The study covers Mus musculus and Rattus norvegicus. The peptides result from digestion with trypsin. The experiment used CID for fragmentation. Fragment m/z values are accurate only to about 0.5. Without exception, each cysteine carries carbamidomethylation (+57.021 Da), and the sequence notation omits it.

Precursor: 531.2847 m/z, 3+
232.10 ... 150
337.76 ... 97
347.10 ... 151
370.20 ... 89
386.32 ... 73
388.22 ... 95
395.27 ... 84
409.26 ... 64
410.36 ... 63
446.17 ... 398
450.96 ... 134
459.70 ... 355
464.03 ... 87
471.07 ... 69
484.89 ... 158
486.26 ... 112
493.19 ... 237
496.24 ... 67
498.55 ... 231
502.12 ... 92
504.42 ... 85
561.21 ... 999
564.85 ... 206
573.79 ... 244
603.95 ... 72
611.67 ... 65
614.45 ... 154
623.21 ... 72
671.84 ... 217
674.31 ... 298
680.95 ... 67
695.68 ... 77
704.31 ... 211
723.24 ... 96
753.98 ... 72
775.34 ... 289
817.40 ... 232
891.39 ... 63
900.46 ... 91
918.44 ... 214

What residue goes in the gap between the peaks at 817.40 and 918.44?
They sit 101.04 apart, and that matches threonine (T) (residue mass 101.05).

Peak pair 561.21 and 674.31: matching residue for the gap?
They sit 113.10 apart, and that matches leucine or isoleucine (L/I) (residue mass 113.08).

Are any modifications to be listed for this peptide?
None to report.

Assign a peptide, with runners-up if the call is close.
* KIQYNGLTLDVDGR: firm

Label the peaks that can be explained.
ion	m/z
y2	232.10
y6 2+	337.76
y3	347.10
b3	370.20
y7 2+	388.22
b7 2+	409.26
y4	446.17
b8 2+	459.70
y5	561.21
b10-H2O 2+	564.85
b10 2+	573.79
y11 2+	611.67
b11-H2O 2+	614.45
b11 2+	623.21
b12-H2O 2+	671.84
y6	674.31
b12 2+	680.95
b6	704.31
y7	775.34
b7	817.40
b8-H2O	900.46
b8	918.44